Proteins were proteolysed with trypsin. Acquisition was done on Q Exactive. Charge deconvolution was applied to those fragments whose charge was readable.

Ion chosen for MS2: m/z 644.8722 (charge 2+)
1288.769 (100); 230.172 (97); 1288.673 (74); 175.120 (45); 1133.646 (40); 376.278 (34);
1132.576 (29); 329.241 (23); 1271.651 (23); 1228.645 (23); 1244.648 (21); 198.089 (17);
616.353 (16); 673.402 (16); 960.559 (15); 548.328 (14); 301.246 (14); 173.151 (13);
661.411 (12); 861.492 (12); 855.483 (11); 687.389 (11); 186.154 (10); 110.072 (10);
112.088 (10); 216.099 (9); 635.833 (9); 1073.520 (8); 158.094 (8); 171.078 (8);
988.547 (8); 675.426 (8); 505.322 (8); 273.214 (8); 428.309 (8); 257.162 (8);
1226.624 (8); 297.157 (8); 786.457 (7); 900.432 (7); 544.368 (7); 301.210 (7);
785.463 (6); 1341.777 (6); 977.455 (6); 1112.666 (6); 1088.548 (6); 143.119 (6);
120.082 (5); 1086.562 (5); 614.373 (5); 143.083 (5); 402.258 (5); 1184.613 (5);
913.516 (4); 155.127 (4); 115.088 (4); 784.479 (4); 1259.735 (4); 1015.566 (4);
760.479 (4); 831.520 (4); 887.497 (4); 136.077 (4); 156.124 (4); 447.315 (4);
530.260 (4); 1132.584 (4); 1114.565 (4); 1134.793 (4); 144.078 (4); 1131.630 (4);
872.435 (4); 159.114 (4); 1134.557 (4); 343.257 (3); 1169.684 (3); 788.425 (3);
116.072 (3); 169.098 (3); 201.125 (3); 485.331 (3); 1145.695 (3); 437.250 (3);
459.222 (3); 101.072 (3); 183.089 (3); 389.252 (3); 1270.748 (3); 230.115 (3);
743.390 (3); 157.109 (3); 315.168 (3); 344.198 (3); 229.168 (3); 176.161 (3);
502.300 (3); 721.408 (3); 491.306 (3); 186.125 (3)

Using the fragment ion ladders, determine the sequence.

Taking the precursor at m/z 644.8722 with its charge of 2+, we get a neutral mass of 1287.730 Da.

y series read C-terminus first; origin at water plus a proton (19.018):
y1 175.120: +156.102 = R
y ion 673.402: +498.282 = an open gap
y ion 788.425: +115.023 = D
y ion 887.497: +99.072 = V
y ion 988.547: +101.050 = T
Mass difference, last y ion to MH+: 300.19 = A with the terminal +229.16

Stepping through the b ions from the N-terminus, beginning from a proton (1.007):
b1 301.210: +300.203 = A with the terminal +229.16
b2 402.258: +101.048 = T
b4 616.353: +214.095 = a gap that fits D + V (order open)
b5 687.389: +71.036 = A
b6 786.457: +99.068 = V
b ion 1015.566: +229.109 = a gap that fits Q + T (order open)
Step from the last b ion to MH+ less water: 255.16 = a gap that fits R + V (order open)

Joining the ladders at b 1015.566 and y 175.120: 99.06 = V

So far the sequence reads (tmt)-ATVDAV[229.109]VR, with masses in place of the unread parts.

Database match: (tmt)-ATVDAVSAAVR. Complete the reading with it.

The gap of 229.109 is SAA, calculated 229.106.
Total: 1287.735 Da calculated, 1287.730 Da from the precursor.

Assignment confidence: 99%
Fragment annotation:
175.12: y(1)
673.40: y(7)
788.43: y(8)
887.50: y(9)
988.55: y(10)
301.21: b(1)
402.26: b(2)
616.35: b(4)
687.39: b(5)
786.46: b(6)
1015.57: b(9)
157.11: y(1)-H2O
158.09: y(1)-NH3
257.16: y(2)-NH3
855.48: b(7)-H2O
273.21: a(1)
112.09: immonium R-NH3
230.17: tag ion